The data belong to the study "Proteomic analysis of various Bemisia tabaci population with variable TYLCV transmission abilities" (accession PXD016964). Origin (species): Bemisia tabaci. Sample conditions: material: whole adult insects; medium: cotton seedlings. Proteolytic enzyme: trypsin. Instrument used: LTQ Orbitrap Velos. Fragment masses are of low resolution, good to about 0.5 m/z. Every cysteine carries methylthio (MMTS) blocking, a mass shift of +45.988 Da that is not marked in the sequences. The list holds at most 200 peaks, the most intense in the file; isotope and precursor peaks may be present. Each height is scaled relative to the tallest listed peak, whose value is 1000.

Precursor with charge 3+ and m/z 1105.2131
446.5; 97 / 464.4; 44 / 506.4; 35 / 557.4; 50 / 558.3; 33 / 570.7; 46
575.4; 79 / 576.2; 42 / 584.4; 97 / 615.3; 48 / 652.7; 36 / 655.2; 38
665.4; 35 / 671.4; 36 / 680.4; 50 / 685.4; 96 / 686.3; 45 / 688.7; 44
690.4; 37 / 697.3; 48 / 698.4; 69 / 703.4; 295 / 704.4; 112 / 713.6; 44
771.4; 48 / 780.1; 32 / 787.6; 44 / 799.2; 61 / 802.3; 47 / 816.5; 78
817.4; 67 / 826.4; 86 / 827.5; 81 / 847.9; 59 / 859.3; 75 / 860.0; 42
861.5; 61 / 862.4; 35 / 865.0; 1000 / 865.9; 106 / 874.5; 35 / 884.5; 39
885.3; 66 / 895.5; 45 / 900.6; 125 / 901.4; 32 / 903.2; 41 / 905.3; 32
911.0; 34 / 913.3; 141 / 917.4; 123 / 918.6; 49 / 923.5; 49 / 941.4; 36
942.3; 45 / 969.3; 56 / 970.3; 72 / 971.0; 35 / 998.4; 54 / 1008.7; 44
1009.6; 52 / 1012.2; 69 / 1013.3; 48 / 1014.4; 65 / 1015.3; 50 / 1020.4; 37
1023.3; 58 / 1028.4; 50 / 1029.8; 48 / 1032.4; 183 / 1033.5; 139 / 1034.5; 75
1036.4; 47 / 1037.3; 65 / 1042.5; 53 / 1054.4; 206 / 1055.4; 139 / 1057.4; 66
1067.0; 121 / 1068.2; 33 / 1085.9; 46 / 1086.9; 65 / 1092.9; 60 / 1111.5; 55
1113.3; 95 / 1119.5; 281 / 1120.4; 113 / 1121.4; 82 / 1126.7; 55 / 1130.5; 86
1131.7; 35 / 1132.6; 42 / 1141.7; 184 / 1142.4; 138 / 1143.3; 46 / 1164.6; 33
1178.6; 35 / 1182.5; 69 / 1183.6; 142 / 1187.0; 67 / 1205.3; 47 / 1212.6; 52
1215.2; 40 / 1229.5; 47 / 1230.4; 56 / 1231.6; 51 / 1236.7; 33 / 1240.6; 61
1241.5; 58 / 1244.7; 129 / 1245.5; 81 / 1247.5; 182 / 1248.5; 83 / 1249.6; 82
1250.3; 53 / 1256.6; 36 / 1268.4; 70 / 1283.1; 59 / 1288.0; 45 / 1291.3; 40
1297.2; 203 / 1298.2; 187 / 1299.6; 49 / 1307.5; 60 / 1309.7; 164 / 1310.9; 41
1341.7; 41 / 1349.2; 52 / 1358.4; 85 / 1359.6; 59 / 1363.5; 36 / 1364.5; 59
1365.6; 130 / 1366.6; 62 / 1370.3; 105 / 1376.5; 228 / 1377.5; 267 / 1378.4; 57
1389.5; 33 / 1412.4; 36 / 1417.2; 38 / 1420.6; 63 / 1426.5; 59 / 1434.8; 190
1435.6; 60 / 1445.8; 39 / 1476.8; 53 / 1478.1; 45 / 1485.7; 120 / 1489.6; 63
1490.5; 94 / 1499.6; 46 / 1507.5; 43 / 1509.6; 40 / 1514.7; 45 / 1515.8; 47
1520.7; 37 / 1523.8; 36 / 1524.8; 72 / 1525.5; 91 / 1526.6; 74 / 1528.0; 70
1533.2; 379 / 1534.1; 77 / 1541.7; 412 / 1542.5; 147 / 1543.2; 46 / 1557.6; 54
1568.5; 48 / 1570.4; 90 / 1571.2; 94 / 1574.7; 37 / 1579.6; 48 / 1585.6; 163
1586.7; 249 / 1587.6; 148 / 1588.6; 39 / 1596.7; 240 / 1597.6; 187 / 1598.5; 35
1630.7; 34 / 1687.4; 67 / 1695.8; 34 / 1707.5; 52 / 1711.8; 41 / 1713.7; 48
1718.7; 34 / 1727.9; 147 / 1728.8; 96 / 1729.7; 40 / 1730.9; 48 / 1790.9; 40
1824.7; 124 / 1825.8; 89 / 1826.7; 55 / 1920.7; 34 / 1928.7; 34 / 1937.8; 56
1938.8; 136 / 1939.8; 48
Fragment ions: y6 703.4, y8 +TI 917.4, y9 +D 1032.4, y10 +S 1119.5, y11 +Q 1247.5, y12 +E 1376.5, y13 +L 1489.6, y15++ +DL 859.3, y20++ 1130.5, y21++ +L 1187.0, y22++ +D 1244.7, y24++ +IE 1365.6, b6 697.3, b7 +E 826.4, b8 +D 941.4, b9 +L 1054.4, b10 +Q 1182.5, b13 +DDL 1525.5, b14 +A 1596.7, b16 +DL 1824.7, b17 +L 1937.8, b20++ +EQS 1141.7, b24++ 1370.3, b25++ +E 1434.8, b26++ +T 1485.7, b27++ +L 1541.7, b28++ +G 1570.4, y11-H2O 1229.5, b9-H2O 1036.4, b23-H2O++ 1297.2, a8 or b16++ 913.3, b27-H2O++ or b27-NH3++ 1533.2, y6 iso1 704.4, y8 iso1 918.6, y9 iso1 1033.5, b9 iso1 1055.4, y10 iso1 1120.4, y11 iso1 1248.5, b13 iso1 1526.6, b14 iso1 1597.6, b16 iso1 1825.8
Match: INIDQIEDLQDDLADLLEQSDTIQETLGR
Probability correct: 0.99
Modifications: none; Elemental formula: C139H229N37O56; Bond coverage: 20 of 28; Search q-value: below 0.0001; Protein match: Charged multivesicular body protein 5 (BEMITA_LOCUS8003, A0A9P0ACZ9); Observed mass: 3312.617 Da